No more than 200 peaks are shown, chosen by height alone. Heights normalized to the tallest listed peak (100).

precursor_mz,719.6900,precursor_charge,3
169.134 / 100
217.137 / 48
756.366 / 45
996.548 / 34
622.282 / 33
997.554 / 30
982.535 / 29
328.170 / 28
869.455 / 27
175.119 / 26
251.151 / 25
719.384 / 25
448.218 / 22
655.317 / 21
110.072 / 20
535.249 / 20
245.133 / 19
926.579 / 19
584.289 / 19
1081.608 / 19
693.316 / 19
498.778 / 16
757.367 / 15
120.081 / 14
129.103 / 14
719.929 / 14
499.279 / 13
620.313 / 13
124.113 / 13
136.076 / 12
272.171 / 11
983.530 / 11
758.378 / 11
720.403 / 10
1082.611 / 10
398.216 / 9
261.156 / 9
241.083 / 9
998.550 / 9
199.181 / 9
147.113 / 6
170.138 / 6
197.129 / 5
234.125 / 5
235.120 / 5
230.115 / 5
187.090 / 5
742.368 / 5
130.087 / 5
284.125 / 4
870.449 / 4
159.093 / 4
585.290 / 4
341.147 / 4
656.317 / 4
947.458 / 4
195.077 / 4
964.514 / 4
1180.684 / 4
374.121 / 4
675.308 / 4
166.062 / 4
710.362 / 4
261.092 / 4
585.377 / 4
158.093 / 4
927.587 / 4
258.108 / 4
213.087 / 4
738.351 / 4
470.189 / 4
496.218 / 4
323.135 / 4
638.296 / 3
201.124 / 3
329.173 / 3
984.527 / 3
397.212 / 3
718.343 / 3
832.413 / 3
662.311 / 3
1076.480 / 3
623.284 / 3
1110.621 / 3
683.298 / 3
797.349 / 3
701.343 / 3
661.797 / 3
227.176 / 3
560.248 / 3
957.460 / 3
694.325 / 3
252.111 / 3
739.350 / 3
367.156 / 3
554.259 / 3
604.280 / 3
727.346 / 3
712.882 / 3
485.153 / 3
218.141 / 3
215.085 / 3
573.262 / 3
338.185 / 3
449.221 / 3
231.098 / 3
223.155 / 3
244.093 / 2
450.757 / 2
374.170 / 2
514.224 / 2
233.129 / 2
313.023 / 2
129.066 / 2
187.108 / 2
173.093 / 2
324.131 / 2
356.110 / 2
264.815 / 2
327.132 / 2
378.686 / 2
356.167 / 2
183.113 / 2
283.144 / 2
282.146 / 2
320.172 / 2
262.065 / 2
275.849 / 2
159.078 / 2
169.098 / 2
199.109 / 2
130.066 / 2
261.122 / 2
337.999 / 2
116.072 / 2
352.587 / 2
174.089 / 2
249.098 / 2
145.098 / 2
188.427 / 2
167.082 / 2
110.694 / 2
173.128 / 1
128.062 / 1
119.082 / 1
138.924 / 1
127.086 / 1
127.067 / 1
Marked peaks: Imm-H 110.07; y(1)-H2O+ 129.10; y(1)-NH3+ 130.09; y(1)+ 147.11; a(2)+ 217.14; a(2)+ iso1 218.14; internal TAG 230.12; b(2)+ 245.13; internal AGE 258.11; y(2)+ 261.16; internal GEH 324.13; internal EED-H2O 356.11; b(3)-H2O+ 356.17; internal EED 374.12; b(3)+ 374.17; y(7)++ 378.69; y(3)+ 398.22; y(5)+ 584.29; y(5)+ iso1 585.29; y(6)-NH3+ 638.30; y(6)+ 655.32; y(6)+ iso1 656.32; y(13)++ 712.88; y(7)-H2O+ 738.35; y(7)-H2O+ iso1 739.35; y(7)+ 756.37; y(7)+ iso1 757.37; y(15)-H2O++ 832.41; y(8)+ 869.46; y(17)-H2O++ 947.46; y(9)-H2O+ 964.51; y(9)+ 982.54; y(10)+ 1081.61; y(10)+ iso1 1082.61; y(11)+ 1180.68
ID: LMETQEEDVVLLTAGEHNK via the M+1 peak
Confidence: fairly high
Next best: LMETQ(deam)EEDVVLLTAGEHNK [very low]
Calculated monoisotopic mass: 2155.0467 Da; Cleavages seen: 13 of 18; Protein: Aspartate--tRNA ligase, mitochondrial (DARS2, Q6PI48); Taxon: Homo sapiens; Measured neutral mass: 2156.048 Da (M+1 peak)

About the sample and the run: Source organism: Homo sapiens. Enzyme: trypsin. The fragments were produced by HCD.